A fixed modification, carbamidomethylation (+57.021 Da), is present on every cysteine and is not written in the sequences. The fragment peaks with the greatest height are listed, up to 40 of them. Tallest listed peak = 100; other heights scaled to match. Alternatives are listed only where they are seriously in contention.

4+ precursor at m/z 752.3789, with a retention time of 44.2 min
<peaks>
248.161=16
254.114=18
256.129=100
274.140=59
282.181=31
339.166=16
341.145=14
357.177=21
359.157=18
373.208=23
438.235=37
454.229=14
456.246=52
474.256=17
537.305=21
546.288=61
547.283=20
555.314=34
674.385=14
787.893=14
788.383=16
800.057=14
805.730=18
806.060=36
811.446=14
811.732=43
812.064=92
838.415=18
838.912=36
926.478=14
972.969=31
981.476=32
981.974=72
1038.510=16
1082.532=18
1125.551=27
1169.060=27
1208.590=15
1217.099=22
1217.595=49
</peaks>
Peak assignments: 256.129 -> b3-H2O+, 812.064 -> y22+++, 981.974 -> y17++, 546.288 -> y5+, 274.140 -> b3+, 456.246 -> b5-H2O+, 1217.595 -> y22++, 838.912 -> y14++, 555.314 -> b6-H2O+, 972.969 -> y17-H2O++, 1169.060 -> y21++, 1125.551 -> y20++, 373.208 -> b4+, 359.157 -> int(PSSS), 474.256 -> b5+, 248.161 -> y2+, 788.383 -> y13++, 1038.510 -> y18++, 1208.590 -> y22-H2O++, 811.446 -> y7+, 926.478 -> y8+, 674.385 -> y6+
Candidate: SSVVTVPSSSLGTQTYICNVN(deam)HKPSNTK
Assignment confidence: 85%
Alternatives: SSVVTVPSSSLGTQTYICN(deam)VNHKPSNTK (10%); SSVVTVPSSSLGTQ(deam)TYICNVNHKPSNTK (5%)
Localization is not certain.
Molecular formula: C127H208N36O46S
Theoretical neutral mass: 3005.4764 Da
Mass error: +3.3 ppm
Residues the ladder does not order: S1-V3, G12-Q14, Y16-V20, P24-N26, T27-K28

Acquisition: organism=Homo sapiens. Conditions of this sample: material: serum antibodies; extract: desmoglein affinity column unbound fraction; method: LC-MS/MS, Q Exactive Plus. The peptide ions were fragmented by HCD.